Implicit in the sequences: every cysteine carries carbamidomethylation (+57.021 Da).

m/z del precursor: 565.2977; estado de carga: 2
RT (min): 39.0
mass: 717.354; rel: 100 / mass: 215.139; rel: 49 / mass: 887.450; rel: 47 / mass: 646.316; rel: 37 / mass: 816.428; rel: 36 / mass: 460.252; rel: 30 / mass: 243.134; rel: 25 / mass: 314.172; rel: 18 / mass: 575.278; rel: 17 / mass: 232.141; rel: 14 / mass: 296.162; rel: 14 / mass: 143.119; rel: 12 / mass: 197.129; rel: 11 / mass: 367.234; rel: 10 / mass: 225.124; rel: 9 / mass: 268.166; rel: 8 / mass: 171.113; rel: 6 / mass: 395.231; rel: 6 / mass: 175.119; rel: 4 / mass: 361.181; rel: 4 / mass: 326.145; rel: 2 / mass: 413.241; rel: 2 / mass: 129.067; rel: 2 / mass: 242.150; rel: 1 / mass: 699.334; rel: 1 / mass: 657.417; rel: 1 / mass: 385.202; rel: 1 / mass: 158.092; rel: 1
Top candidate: ELAVAADVEGR
Probability correct: 99%
Alternatives: nothing close
Formula: C47H80N14O18
Error: +3.0 ppm
Matched intensity: 82%
Protein: Glucose-6-phosphate isomerase (pgi, Q57F73)
Residues: 67-77
Taxon: Brucella abortus
Fragment matches: [(143.12, "internal-AV-CO"), (158.09, "y1-NH3"), (171.11, "internal-AV"), (175.12, "y1"), (215.14, "a2"), (225.12, "b2-H2O"), (232.14, "y2"), (242.15, "internal-AVA"), (243.13, "b2"), (296.16, "b3-H2O"), (314.17, "b3"), (361.18, "y3"), (395.23, "b4-H2O"), (413.24, "b4"), (460.25, "y4"), (575.28, "y5"), (646.32, "y6"), (717.35, "y7"), (816.43, "y8")]

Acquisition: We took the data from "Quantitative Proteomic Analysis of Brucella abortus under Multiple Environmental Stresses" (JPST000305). The specimen is from Brucella abortus. The sample: strain: 104-M; material: cells. The digesting enzyme was trypsin. Analysis was carried out on Q Exactive.